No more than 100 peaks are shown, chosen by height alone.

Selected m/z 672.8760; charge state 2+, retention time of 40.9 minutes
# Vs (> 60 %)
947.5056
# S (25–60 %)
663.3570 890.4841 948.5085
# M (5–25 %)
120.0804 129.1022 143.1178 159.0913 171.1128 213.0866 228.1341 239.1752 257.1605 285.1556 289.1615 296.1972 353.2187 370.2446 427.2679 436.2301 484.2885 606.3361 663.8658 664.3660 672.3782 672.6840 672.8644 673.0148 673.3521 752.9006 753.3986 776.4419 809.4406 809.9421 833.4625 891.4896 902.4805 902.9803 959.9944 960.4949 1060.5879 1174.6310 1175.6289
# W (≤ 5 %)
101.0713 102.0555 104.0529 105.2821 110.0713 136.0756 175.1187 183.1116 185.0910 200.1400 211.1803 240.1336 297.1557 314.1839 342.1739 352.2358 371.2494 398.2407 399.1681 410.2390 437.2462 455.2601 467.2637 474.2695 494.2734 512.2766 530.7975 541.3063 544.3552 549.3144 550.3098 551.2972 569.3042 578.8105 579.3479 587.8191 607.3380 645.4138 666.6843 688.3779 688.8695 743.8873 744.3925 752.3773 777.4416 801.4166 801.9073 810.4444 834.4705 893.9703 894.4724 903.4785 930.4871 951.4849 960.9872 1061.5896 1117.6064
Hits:
* GLGGLGGGLGGLFGGR, firm
PTMs: none; Formula: C59H97N19O17; Mass error: +4.8 ppm; Bond coverage: 13 of 15; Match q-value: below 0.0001; Order not fixed by the main ion series: G1-L2
Peaks accounted for:
175.1187  y1
289.1615  y3
436.2301  y4
549.3144  y5
606.3361  y6
663.3570  y7
776.4419  y8
833.4625  y9
890.4841  y10
947.5056  y11
1060.5879  y12
530.7975  y12++
1117.6064  y13
1174.6310  y14
587.8191  y14++
171.1128  b2
228.1341  b3
285.1556  b4
398.2407  b5
455.2601  b6
569.3042  b8
930.4871  y11-NH3
437.2462  b6-H2O
494.2734  b7-H2O
551.2972  b8-H2O
143.1178  a2
200.1400  a3
257.1605  a4
370.2446  a5
427.2679  a6
541.3063  a8
120.0804  immonium F
371.2494  a5 M+1
607.3380  y6 M+1
664.3660  y7 M+1
777.4416  y8 M+1
834.4705  y9 M+1
891.4896  y10 M+1
948.5085  y11 M+1
1061.5896  y12 M+1
1175.6289  y14 M+1

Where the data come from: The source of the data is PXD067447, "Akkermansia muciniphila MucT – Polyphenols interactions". The analysed material came from Akkermansia muciniphila ATCC BAA-835. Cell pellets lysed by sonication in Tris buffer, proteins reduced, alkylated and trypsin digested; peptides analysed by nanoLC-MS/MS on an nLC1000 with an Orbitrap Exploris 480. The protease here was trypsin. Setup: Orbitrap Exploris 480, HCD.